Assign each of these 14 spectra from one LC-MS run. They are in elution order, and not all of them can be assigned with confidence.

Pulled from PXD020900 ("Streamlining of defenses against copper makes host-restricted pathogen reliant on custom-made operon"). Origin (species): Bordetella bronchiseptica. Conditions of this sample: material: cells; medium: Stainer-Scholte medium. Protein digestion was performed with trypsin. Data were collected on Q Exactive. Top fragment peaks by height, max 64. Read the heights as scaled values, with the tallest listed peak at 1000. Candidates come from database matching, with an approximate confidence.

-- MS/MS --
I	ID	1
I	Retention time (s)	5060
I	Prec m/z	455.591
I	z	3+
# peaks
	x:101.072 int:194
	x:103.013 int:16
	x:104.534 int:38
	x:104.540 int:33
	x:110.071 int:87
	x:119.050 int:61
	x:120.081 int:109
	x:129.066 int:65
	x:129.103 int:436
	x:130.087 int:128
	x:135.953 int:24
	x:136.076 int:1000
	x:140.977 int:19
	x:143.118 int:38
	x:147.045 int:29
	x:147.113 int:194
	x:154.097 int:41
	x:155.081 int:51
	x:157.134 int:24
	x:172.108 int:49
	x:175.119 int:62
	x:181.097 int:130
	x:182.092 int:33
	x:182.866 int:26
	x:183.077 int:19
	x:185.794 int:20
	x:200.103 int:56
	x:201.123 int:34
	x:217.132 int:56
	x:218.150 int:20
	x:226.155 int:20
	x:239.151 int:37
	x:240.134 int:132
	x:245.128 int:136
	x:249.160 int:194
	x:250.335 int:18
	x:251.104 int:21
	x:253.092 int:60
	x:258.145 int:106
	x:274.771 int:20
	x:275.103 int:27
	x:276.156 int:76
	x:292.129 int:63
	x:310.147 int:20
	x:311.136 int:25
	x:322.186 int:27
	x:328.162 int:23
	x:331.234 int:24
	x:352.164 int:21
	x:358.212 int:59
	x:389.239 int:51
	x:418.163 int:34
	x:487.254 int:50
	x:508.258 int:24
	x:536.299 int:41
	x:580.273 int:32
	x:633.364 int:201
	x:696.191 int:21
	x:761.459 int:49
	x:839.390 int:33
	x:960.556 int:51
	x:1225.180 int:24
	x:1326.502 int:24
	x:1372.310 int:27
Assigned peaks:
136.076: Imm-Y
129.103: y1-H2O
633.364: y5
147.113: y1
101.072: Imm-Q
249.160: a2
245.128: int(PF)
130.087: y1-NH3
120.081: Imm-F
258.145: y2-H2O
276.156: y2
292.129: int(YQ)
358.212: int(PFL)
217.132: int(PF-CO)
200.103: int(QA)
389.239: y3
960.556: y8
487.254: int(PFLE)
172.108: int(QA-CO)
761.459: y6
536.299: y4
328.162: int(QAQ)
226.155: int(KP)
Rank 1: LYQAQKPFLEK
How sure: 99%

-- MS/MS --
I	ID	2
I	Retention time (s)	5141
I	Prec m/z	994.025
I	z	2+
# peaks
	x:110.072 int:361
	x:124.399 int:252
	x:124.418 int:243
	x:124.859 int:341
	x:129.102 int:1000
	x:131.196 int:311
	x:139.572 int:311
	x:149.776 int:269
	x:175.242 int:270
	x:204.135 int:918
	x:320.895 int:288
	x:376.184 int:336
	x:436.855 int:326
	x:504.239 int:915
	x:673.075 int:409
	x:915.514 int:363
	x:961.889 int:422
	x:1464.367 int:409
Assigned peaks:
129.102: y1-H2O
204.135: y2
504.239: y6
376.184: y4
Rank 1: RIEVAKENTTIIDGAGDGK
How sure: 60%

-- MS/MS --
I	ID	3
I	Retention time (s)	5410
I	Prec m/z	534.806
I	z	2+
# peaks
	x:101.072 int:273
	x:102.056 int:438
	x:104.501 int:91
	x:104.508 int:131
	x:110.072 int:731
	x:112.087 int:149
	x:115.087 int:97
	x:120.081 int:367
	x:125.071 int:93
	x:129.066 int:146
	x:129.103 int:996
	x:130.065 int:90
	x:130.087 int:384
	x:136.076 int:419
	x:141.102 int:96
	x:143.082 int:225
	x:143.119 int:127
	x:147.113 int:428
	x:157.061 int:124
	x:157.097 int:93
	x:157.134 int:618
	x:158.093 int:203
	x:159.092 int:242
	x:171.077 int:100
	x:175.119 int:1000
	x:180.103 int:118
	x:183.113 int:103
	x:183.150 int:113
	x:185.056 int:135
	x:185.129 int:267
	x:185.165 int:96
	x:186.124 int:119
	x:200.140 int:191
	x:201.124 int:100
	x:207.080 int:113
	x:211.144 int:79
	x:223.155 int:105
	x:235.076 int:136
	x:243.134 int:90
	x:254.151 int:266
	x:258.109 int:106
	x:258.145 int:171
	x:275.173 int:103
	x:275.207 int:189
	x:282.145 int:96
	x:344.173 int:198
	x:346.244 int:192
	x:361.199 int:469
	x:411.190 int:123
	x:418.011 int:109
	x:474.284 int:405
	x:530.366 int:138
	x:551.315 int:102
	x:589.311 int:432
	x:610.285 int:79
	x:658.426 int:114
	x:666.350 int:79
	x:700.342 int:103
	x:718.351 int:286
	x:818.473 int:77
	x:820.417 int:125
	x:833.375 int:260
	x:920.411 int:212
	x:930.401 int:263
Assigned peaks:
129.103: y1-H2O
102.056: Imm-E
147.113: y1
130.087: y1-NH3
101.072: Imm-Q
254.151: a3
346.244: y3
275.207: y2
530.366: y5
411.190: b4
658.426: y6
282.145: b3
610.285: b6
Rank 1: [Gln->pyro-Glu]-QGIEQAIAKK
How sure: 90%
Looks chimeric with: M[Oxidation]SDEDIWR, 2+, precursor 534.23. Ions: y1 175.119, b2 235.076, y2 361.199, y3 474.284, y4 589.311, y5 718.351, y6 833.375, y7 920.411

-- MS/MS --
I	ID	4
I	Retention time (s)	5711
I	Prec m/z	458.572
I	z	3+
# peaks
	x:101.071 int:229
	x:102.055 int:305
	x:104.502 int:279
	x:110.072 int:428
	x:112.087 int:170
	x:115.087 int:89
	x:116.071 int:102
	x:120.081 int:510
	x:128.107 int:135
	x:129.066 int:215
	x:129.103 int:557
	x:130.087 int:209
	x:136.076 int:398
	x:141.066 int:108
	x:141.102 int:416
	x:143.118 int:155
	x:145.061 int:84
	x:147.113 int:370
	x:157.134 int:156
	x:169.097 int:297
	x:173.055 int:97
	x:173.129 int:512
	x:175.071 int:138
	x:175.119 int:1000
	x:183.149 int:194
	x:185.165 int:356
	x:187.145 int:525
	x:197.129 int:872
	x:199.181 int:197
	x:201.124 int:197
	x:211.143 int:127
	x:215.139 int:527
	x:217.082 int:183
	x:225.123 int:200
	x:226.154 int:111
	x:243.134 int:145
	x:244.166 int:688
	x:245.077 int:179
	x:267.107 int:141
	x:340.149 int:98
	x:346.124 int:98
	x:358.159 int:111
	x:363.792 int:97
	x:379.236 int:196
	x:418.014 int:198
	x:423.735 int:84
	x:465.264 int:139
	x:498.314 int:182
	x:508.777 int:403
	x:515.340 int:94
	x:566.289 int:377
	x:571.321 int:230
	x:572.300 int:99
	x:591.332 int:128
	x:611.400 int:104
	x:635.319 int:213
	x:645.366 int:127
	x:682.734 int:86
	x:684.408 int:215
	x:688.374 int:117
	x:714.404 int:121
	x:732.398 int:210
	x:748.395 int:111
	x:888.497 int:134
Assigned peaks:
175.119: y1
215.139: a2
508.777: y9++
566.289: y10++
102.055: a1
225.123: b2-H2O
379.236: y6++
498.314: y4-NH3
112.087: Imm-R-NH3
243.134: b2
465.264: y8++
358.159: b3
611.400: y5-NH3
340.149: b3-H2O
515.340: y4
Rank 1: ELDSGDELALRR
How sure: 99%

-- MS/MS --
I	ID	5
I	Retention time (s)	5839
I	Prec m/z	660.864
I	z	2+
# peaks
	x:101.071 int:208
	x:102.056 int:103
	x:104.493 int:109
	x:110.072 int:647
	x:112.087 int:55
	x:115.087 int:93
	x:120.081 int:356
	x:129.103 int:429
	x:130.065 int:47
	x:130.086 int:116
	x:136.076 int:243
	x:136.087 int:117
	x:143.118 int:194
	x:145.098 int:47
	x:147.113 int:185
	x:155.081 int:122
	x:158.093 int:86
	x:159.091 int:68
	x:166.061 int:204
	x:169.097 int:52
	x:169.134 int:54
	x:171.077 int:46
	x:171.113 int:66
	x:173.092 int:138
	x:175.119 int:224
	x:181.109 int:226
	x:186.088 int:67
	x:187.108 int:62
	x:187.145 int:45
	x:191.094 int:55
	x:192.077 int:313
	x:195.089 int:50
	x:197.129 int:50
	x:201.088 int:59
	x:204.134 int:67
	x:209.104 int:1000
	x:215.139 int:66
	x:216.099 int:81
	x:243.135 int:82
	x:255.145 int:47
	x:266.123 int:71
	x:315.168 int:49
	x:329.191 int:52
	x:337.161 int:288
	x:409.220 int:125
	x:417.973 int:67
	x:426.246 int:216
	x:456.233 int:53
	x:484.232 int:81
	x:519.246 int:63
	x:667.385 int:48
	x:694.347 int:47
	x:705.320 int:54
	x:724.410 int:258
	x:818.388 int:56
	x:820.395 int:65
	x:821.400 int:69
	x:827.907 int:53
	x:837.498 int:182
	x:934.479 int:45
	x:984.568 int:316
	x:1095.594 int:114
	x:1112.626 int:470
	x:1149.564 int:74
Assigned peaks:
209.104: b2
110.072: Imm-H
1112.626: y10
120.081: Imm-F
984.568: y9
337.161: b3
724.410: y7
181.109: a2
175.119: y1
426.246: y4
101.071: Imm-Q
143.118: int(LG-CO)
837.498: y8
409.220: y4-NH3
155.081: int(PG)
1095.594: y10-NH3
158.093: y1-NH3
484.232: b4
266.123: int(HQ)
171.113: int(LG)
191.094: b2-H2O
112.087: Imm-R-NH3
456.233: a4
329.191: y3
667.385: y6
255.145: y2-NH3
Rank 1: AHQFLGLQPGPR
How sure: 99%

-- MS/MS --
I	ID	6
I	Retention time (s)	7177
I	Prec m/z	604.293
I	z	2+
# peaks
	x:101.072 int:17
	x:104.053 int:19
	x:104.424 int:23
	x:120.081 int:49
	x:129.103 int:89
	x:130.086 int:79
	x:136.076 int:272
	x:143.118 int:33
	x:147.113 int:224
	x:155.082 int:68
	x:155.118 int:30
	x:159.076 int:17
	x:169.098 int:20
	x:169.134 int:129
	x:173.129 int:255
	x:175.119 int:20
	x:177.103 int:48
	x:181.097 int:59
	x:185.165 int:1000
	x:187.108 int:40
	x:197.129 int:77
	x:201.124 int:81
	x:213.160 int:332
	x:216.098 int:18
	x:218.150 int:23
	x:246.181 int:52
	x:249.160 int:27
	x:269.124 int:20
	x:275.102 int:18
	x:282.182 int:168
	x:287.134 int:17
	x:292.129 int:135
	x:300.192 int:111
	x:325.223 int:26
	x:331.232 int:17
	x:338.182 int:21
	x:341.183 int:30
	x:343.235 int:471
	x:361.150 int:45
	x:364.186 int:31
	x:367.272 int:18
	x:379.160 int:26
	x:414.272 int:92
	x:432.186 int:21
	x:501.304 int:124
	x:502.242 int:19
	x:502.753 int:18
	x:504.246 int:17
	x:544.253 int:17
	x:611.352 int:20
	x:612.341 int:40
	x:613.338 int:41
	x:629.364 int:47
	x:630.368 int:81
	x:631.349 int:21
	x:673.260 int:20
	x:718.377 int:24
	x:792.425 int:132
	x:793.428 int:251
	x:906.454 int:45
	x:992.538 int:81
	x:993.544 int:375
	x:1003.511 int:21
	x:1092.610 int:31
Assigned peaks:
147.113: y1
129.103: y1-H2O
201.124: y2-NH3
130.086: y1-NH3
120.081: Imm-F
177.103: a2
613.338: y6-H2O
718.377: y7
218.150: y2
631.349: y6
104.053: Imm-M
502.242: y10++
101.072: Imm-Q
331.232: y3
Rank 1: GFPGMSGQDLAK
How sure: 90%
Looks chimeric with: LVSIYQSAPVK, 2+, precursor 602.85. Ions: b2 213.160, y2 246.181, b3 300.192, y3 343.235, y4 414.272, y5 501.304, y6 629.364, y7 792.425, y9 992.538

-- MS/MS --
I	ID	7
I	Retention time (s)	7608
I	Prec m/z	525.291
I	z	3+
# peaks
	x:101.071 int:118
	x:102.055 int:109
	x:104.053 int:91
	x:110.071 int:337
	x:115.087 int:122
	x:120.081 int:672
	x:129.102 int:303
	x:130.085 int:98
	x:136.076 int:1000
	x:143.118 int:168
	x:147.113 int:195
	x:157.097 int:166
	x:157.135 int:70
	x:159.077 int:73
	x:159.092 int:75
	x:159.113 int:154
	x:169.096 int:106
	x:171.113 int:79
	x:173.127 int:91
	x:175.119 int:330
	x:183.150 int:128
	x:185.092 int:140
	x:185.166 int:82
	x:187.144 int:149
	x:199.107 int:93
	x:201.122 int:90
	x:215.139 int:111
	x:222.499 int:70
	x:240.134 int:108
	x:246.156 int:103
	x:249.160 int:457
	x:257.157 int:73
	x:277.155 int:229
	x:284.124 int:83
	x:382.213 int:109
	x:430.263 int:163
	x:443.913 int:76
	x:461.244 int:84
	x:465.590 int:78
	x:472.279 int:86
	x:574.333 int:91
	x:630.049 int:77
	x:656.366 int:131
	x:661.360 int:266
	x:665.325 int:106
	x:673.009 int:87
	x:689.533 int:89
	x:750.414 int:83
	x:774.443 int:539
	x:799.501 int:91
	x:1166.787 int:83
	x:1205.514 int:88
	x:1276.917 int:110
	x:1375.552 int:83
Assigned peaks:
129.102: y1-H2O
147.113: y1
430.263: y4
382.213: b5
102.055: Imm-E
240.134: b3
169.096: b2
665.325: b8
130.085: y1-NH3
461.244: b6-H2O
Rank 1: APAAAPEGPPATLPVSK
How sure: 90%

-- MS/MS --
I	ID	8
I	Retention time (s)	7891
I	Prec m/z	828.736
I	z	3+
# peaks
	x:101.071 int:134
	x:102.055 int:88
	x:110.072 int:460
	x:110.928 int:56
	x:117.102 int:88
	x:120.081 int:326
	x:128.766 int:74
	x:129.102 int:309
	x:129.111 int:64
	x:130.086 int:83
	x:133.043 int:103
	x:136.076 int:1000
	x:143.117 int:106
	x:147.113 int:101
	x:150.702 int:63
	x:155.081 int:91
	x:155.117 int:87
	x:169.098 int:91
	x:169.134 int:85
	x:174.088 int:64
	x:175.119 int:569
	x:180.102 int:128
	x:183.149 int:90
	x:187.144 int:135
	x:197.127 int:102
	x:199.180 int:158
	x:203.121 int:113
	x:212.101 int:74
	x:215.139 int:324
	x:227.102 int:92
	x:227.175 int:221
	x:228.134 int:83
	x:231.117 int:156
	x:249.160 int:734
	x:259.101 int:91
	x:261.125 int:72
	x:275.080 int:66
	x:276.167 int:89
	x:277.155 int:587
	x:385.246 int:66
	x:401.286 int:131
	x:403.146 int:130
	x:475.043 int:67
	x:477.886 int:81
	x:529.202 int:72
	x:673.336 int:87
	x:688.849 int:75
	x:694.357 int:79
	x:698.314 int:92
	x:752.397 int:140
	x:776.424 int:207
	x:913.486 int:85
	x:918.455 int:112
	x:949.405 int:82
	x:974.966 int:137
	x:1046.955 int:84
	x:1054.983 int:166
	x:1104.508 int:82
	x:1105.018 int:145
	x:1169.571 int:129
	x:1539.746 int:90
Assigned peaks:
136.076: Imm-Y
249.160: a2
277.155: b2
175.119: y1
120.081: Imm-F
1054.983: y18++
1105.018: y19++ 13C
752.397: y13++
974.966: y17++
401.286: y3
133.043: Imm-C(cam)
102.055: Imm-E
1104.508: y19++
Rank 1: YLVC[Carbamidomethyl]NSDEGEPGTFKDRDILR
How sure: 90%

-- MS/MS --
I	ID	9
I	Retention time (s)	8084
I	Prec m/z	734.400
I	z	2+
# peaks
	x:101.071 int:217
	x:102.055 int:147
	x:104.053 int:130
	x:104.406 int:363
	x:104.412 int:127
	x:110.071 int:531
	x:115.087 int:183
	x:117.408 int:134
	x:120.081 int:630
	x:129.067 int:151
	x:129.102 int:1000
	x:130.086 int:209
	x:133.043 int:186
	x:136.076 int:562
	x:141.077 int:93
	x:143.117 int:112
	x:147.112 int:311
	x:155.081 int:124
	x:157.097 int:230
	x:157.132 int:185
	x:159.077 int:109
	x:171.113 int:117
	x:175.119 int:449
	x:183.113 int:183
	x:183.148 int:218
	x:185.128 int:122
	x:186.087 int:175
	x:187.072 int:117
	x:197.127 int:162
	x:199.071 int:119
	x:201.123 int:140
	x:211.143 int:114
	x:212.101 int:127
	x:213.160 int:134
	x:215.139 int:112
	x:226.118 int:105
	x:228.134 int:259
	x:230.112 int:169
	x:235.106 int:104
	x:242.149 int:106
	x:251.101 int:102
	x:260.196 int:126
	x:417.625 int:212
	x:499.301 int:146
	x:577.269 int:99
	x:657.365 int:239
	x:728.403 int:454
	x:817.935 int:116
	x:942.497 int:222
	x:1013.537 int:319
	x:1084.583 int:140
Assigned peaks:
129.102: a2
728.403: y8
175.119: y1
1013.537: y11
228.134: int(VAG)
657.365: y7
157.097: b2
942.497: y10
230.112: int(AGT)
499.301: y5
1084.583: y12
212.101: int(AGT-H2O)
Rank 1: GVLNAADVAGTPGVAR
How sure: 99%

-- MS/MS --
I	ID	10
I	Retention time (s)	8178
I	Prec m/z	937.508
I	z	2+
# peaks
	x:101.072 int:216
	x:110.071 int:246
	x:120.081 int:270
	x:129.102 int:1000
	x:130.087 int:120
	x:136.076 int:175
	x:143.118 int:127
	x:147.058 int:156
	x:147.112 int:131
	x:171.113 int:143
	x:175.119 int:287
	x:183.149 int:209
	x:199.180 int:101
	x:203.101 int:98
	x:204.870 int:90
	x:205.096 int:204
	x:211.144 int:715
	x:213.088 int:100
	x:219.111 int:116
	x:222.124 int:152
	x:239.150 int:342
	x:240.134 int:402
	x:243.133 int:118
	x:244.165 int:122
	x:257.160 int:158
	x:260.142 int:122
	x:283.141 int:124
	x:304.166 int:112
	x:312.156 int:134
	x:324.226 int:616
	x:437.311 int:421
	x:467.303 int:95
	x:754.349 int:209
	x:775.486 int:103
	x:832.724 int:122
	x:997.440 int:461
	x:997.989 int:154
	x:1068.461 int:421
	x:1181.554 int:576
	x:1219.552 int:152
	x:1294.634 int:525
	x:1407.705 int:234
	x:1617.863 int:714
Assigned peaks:
211.144: int(PL)
1617.863: y16
324.226: int(PLI)
1181.554: y12
1294.634: y13
997.440: y10
1068.461: y11
437.311: int(PLII)
240.134: b2-NH3
239.150: b2-H2O
175.119: y1
1407.705: y14
101.072: Imm-Q
754.349: y7
183.149: int(PL-CO)
136.076: Imm-Y
257.160: b2
467.303: b4
Rank 1: KQPLIIIAGADYGQGSSR
How sure: 90%

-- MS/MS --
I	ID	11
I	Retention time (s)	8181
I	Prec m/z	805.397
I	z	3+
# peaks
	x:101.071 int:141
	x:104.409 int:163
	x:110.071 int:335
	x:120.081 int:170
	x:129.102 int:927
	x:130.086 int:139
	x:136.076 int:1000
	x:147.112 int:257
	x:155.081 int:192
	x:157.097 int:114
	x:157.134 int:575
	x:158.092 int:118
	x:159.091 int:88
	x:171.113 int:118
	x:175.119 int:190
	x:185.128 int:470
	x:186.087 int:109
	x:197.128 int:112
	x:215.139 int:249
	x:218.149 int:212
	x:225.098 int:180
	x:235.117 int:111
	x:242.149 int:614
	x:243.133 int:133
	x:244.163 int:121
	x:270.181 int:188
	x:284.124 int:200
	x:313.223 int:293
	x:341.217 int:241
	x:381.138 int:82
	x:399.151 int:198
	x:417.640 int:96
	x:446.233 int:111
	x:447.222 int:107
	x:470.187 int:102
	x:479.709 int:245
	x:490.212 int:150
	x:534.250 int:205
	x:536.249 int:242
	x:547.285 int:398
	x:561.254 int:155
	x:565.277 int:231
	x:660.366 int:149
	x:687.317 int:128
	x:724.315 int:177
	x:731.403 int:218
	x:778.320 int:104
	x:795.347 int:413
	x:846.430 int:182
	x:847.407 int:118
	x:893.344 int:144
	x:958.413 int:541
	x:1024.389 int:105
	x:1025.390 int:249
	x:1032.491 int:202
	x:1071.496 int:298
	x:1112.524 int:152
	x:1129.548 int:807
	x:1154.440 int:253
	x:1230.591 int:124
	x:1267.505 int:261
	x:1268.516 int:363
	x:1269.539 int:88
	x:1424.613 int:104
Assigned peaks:
136.076: Imm-Y
129.102: y1-H2O
1129.548: y11
958.413: b8
795.347: b7
547.285: y5
110.071: Imm-H
1071.496: b9
147.112: y1
215.139: int(LT)
479.709: b8++
536.249: b9++
565.277: y11++
731.403: y7
218.149: y2
1032.491: y10
284.124: int(PGE)
399.151: int(PGED)
155.081: int(PG)
846.430: y8
225.098: b2
724.315: b6
561.254: b5
1112.524: y11-NH3
490.212: b4
660.366: y6
101.071: Imm-Q
130.086: y1-NH3
1230.591: y12
158.092: int(NA-CO)
197.128: int(LT-H2O)
446.233: y4
186.087: int(NA)
778.320: b7-NH3
470.187: int(PGEDA)
Rank 1: SHHQAYAYLLTPGEDAITNNAK
How sure: 99%
Looks chimeric with: AIGVLEMDDESGGDAK, 2+, precursor 803.86. Ions: b2 185.128, b3 242.149, b4 341.217, y5 447.222, y6 534.250, y9 893.344, y10 1024.389

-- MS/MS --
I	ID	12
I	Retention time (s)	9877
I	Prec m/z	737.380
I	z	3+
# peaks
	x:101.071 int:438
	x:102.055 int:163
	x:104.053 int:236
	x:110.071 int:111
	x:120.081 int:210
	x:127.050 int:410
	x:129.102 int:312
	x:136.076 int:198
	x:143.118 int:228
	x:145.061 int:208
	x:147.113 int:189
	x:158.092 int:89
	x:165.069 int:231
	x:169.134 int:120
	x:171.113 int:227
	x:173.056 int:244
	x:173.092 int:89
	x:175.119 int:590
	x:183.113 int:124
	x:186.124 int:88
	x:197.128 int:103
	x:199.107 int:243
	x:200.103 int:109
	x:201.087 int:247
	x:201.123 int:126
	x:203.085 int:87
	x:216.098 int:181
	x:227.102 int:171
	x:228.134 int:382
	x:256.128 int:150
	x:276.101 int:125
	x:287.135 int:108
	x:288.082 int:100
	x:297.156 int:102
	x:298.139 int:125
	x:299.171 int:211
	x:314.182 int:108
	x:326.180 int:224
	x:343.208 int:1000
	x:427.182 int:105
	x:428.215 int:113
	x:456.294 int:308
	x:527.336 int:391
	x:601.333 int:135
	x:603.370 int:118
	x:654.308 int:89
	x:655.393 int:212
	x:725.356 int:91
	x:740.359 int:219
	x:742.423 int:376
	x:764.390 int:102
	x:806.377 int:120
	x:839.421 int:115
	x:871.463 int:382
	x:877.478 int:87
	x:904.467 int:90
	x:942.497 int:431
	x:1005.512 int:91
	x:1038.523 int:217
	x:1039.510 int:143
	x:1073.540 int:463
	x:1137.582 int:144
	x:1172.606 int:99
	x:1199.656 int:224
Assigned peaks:
343.208: y3
175.119: y1
1073.540: y10
101.071: Imm-Q
942.497: y9
527.336: y5
228.134: int(VQ)
871.463: y8
742.423: y7
456.294: y4
201.087: int(EA)
199.107: int(PE-CO)
104.053: Imm-M
143.118: int(AV-CO)
171.113: int(AV)
326.180: y3-NH3
740.359: b8
1038.523: b11
655.393: y6
299.171: int(VQA)
216.098: int(SQ)
227.102: int(PE)
102.055: Imm-E
1137.582: b12
298.139: int(APE)
839.421: b9
428.215: int(AEVQ)
200.103: int(QA)
314.182: b4
287.135: int(SQA)
427.182: int(PEAE)
297.156: b4-NH3
1172.606: y11
654.308: int(PEAEVQ)
158.092: y1-NH3
173.092: int(EA-CO)
186.124: b2
203.085: int(MA)
Rank 1: GKGAPEAEVQAVMAESQALPAR
How sure: 99%

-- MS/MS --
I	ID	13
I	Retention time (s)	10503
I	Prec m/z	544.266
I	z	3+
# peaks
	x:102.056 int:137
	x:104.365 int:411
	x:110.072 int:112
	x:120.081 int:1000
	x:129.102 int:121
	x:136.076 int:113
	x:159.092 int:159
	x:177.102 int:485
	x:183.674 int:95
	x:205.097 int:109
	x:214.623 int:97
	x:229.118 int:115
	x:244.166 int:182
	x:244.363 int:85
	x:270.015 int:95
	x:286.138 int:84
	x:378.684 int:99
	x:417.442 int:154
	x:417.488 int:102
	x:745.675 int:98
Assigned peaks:
120.081: Imm-F
177.102: a2
244.166: y2
159.092: Imm-W
102.056: Imm-E
129.102: y1-H2O
229.118: int(EV)
110.072: Imm-H
205.097: b2
286.138: int(EVG)
Rank 1: GFEVGIWHGM[Oxidation]WAPK
How sure: 60%

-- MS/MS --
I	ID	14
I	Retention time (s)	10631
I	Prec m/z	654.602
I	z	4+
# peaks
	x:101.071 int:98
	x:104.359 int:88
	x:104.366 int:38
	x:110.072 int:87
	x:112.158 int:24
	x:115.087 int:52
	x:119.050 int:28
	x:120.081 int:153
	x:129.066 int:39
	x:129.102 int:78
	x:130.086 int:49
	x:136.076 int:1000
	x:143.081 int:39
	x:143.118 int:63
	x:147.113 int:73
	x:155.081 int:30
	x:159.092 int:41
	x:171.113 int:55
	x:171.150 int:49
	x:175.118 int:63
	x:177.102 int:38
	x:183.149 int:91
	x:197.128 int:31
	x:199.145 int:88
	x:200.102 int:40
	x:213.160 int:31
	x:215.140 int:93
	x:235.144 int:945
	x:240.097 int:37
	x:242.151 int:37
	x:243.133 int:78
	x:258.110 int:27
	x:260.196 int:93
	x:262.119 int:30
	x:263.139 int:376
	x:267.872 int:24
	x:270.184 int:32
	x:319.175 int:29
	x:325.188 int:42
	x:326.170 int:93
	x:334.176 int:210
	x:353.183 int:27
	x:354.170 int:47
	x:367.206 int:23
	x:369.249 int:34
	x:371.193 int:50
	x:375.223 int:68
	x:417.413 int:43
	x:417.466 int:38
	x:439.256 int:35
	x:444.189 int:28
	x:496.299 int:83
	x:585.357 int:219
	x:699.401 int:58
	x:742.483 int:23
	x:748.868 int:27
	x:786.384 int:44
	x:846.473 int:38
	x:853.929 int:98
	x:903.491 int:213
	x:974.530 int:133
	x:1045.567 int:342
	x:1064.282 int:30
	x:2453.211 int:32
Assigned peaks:
101.071: Imm-Q
853.929: y15++
215.140: a2
110.072: Imm-H
496.299: y4
243.133: b2
175.118: y1
371.193: b3
354.170: b3-NH3
159.092: Imm-W
748.868: y13++
353.183: b3-H2O
Rank 1: LEQAGIVVVPITGRPAGWC[Carbamidomethyl]DHIAR
How sure: 90%
Looks chimeric with: YVAAGFNPIDLK, 2+, precursor 654.35. Ions: y1 147.113, y2 260.196, b2 263.139, b3 334.176, y3 375.223, y5 585.357, y6 699.401, y7 846.473, y8 903.491, y9 974.530, y10 1045.567